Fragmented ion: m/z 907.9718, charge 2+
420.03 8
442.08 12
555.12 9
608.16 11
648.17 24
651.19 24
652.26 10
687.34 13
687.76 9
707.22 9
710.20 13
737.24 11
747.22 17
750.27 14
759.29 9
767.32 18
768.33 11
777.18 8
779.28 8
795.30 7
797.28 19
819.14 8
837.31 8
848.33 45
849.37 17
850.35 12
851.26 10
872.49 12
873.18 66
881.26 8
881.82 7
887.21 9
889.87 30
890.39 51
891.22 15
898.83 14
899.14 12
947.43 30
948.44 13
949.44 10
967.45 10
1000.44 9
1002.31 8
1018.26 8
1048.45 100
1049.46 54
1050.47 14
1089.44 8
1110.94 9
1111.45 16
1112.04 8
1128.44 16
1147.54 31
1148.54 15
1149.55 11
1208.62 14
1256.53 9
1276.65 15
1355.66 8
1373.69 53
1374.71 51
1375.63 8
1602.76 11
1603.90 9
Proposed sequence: LVDNPEVTVTVEVSDAK
Conf.: 99%
Elemental formula: C78H131N19O30
Monoisotopic mass: 1813.9309 Da
Precursor error: -1.0 ppm
Bonds covered: 10 of 16
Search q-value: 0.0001
Observed mass: 1813.929 Da
Order taken from the database: L1-V2, D3-N4, E12-V13, S14-K17
Assigned peaks: 420.03 [y4] | 648.17 [y6] | 747.22 [y7] | 848.33 [y8] | 947.43 [y9] | 1048.45 [y10] | 1147.54 [y11] | 1276.65 [y12] | 1373.69 [y13] | 687.34 [y13²⁺] | 1602.76 [y15] | 442.08 [b4] | 767.32 [b7] | 967.45 [b9] | 1355.66 [y13-H2O] | 651.19 [b6-NH3] | 750.27 [b7-NH3] | 898.83 [precursor-H2O²⁺] | 652.26 [b6-NH3 13C] | 768.33 [b7 13C] | 849.37 [y8 13C] | 948.44 [y9 13C] | 1049.46 [y10 13C] | 1148.54 [y11 13C] | 1374.71 [y13 13C] | 1603.90 [y15 13C]

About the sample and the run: Organism(s): Rhizobium cf. leguminosarum. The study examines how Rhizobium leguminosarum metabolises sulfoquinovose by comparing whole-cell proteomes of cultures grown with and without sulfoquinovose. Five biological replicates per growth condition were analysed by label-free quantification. Digested with trypsin. Fragment spectra were generated by CID and measured on LTQ Orbitrap Elite. Low-resolution MS/MS; allow 0.5 m/z on fragment masses.